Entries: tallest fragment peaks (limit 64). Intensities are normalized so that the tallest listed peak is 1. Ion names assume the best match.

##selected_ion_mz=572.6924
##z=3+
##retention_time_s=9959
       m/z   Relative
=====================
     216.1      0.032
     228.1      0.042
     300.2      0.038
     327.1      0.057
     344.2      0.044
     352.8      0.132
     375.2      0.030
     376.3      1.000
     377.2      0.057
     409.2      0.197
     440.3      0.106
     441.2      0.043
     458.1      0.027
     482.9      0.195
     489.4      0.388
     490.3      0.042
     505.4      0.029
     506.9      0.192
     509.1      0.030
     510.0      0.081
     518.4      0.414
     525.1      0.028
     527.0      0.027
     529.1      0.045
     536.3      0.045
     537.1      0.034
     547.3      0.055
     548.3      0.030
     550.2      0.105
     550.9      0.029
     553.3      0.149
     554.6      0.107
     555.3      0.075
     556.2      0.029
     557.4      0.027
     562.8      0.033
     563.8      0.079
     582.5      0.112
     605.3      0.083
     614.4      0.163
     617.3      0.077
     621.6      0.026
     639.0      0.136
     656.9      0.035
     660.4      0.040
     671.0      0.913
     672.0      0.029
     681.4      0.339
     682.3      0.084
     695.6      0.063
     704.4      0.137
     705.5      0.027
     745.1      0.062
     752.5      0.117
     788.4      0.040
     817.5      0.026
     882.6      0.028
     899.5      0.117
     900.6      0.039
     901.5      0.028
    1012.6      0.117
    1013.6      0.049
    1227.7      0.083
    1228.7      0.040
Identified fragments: 228.1: b2 | 327.1: b3 | 352.8: y4^2 | 376.3: y1 | 377.2: y1 isotope | 409.2: y5^2 | 440.3: b4 | 441.2: b4 isotope | 482.9: y6^2 | 489.4: y2 | 490.3: y2 isotope | 506.9: b9^2 | 518.4: y7^2 | 550.2: b10^2 | 553.3: b5 | 582.5: y8^2 | 605.3: b11-18^2 | 614.4: b11^2 | 617.3: y3 | 639.0: y9^2 | 671.0: b12^2 | 681.4: b6 | 682.3: b6 isotope | 695.6: y10^2 | 704.4: y4 | 705.5: y4 isotope | 745.1: y11^2 | 752.5: b7 | 817.5: y5 | 899.5: b8 | 900.6: b8 isotope | 1012.6: b9 | 1013.6: b9 isotope | 1227.7: b11 | 1228.7: b11 isotope
ID: INVLLQAFISQLK(tmt) (confidence 99%)
Precursor mass error: +0.3 ppm
Matched intensity: 83%
Bonds covered: 11 of 12
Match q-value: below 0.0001
Source protein: U5 small nuclear ribonucleoprotein 200 kDa helicase (SNRNP200, O75643)
Position in protein: 1059-1071
Taxon: Homo sapiens
Measured neutral mass: 1715.055 Da

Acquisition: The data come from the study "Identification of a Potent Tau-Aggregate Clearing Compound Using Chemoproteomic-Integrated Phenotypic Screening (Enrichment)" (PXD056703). The sample under study is from Homo sapiens. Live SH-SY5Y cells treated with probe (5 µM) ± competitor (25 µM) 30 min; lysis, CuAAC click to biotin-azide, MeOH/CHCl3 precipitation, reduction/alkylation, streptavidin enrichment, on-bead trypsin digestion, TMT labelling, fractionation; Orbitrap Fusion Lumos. Recorded for this sample: strain: SH-SY5Y; material: cell lysate; extract: streptavidin enrichment of probe-labelled proteins. Proteins were subjected to digestion with trypsin. Acquired on Orbitrap Fusion Lumos with CID. Fragment masses are of low resolution, good to about 0.5 m/z.